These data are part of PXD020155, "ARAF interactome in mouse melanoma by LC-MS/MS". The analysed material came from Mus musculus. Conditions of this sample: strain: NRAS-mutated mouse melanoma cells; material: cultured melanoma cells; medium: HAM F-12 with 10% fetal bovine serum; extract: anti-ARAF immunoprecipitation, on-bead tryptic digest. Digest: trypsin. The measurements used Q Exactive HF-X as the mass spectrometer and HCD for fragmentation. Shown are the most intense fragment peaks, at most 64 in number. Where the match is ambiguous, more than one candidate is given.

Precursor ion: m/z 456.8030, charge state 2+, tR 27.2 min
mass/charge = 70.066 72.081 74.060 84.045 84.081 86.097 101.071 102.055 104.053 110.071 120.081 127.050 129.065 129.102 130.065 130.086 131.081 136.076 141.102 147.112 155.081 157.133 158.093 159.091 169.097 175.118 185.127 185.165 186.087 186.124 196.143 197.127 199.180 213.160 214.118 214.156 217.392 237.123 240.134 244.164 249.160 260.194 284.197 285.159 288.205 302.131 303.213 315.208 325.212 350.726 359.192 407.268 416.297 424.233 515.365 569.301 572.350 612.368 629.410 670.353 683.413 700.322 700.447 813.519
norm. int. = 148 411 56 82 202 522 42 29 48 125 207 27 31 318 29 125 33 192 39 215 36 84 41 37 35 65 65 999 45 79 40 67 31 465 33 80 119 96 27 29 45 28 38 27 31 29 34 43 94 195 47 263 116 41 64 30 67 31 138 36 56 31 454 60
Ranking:
* VLANVIRK (prob. 99%)
PTMs: none; Elemental formula: C41H77N13O10; Precursor neutral mass: 911.591 Da; Termini: one end was not made by the enzyme; Order taken from the database: none
Fragment annotation: 147.112 y_1; 303.213 y_2; 416.297 y_3; 515.365 y_4; 629.410 y_5; 315.208 y_5^2+; 700.447 y_6; 350.726 y_6^2+; 407.268 y_7^2+; 213.160 b_2; 284.197 b_3; 129.102 y_1-H2O; 130.086 y_1-NH3; 683.413 y_6-NH3; 185.165 a_2; 157.133 int LA-CO; 158.093 int AN-CO; 185.127 int LA; 186.087 int AN; 186.124 int NV-CO; 214.118 int NV; 72.081 V immonium; 84.081 K-NH3 immonium; 86.097 L/I immonium